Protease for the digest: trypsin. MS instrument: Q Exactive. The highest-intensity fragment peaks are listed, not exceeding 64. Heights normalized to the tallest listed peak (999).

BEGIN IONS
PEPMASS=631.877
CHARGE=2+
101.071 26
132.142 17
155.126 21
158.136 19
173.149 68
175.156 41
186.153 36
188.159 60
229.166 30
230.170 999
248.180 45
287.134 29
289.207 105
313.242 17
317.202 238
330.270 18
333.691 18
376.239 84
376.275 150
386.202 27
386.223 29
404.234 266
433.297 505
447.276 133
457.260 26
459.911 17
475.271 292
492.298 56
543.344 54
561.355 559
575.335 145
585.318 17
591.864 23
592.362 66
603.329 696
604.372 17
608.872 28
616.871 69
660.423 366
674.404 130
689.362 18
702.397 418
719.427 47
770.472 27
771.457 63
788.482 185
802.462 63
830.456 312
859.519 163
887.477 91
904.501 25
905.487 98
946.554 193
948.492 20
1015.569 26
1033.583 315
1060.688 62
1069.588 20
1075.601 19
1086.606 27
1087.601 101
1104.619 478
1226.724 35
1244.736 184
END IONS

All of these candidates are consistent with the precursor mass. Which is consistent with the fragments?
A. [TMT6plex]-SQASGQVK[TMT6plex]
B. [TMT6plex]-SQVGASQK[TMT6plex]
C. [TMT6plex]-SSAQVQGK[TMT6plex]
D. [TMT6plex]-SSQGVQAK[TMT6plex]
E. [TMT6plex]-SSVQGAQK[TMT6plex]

The peptide is [TMT6plex]-SSAQVQGK[TMT6plex] (C).

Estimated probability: 99%
Fragment matches: 376.28 -> y1, 433.30 -> y2, 561.36 -> y3, 660.42 -> y4, 788.48 -> y5, 859.52 -> y6, 946.55 -> y7, 317.20 -> b1, 404.23 -> b2, 475.27 -> b3, 603.33 -> b4, 702.40 -> b5, 830.46 -> b6, 887.48 -> b7, 543.34 -> y3-H2O, 771.46 -> y5-NH3, 386.22 -> b2-H2O, 457.26 -> b3-H2O, 585.32 -> b4-H2O, 289.21 -> a1, 376.24 -> a2, 447.28 -> a3, 575.34 -> a4, 674.40 -> a5, 802.46 -> a6, 287.13 -> SAQ internal, 386.20 -> SAQV internal, 101.07 -> Imm-Q, 230.17 -> tag ion